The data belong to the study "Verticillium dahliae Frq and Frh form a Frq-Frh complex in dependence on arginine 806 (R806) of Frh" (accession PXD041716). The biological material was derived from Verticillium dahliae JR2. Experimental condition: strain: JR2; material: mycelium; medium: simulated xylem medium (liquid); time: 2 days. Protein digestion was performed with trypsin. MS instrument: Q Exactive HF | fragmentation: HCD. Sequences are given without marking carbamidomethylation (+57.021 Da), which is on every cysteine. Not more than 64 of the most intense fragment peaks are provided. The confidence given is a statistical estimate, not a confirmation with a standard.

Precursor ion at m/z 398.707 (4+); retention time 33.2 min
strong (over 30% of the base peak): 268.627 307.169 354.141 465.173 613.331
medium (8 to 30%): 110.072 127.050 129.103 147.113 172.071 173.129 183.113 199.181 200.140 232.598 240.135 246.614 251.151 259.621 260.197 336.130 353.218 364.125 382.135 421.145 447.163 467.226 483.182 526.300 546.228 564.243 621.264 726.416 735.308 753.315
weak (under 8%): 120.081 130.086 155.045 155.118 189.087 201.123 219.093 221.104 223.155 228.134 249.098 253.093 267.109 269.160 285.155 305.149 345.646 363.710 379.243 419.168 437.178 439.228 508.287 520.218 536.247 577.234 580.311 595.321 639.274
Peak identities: y1 at 147.113 | y2 at 260.197 | y4 at 526.300 | y5 at 613.331 | y5^2+ at 307.169 | y6 at 726.416 | y6^2+ at 363.710 | b3 at 382.135 | b4 at 483.182 | b6 at 639.274 | b7 at 753.315 | y1-18 at 129.103 | y1-17 at 130.086 | y3-18 at 379.243 | y4-18 at 508.287 | y5-18 at 595.321 | b3-18 at 364.125 | b4-18 at 465.173 | b5-18 at 564.243 | b6-18 at 621.264 | b7-18 at 735.308 | a3 at 354.141 | internal-GN at 172.071 | internal-TV-28 at 173.129 | internal-TV-18 at 183.113 | internal-NL-28 at 200.140 | internal-TV at 201.123 | internal-HL-28 at 223.155 | internal-NL at 228.134 | internal-EH-18 at 249.098 | internal-HL at 251.151 | internal-DH at 253.093 | internal-EH at 267.109 | internal-GNL at 285.155 | internal-ISEH at 467.226 | immonium H at 110.072
Matches: {"EDHTVGNLISEHLK": "98%"}
Mods: none
Elemental formula: C68H110N20O24
Bonds covered: 9 of 13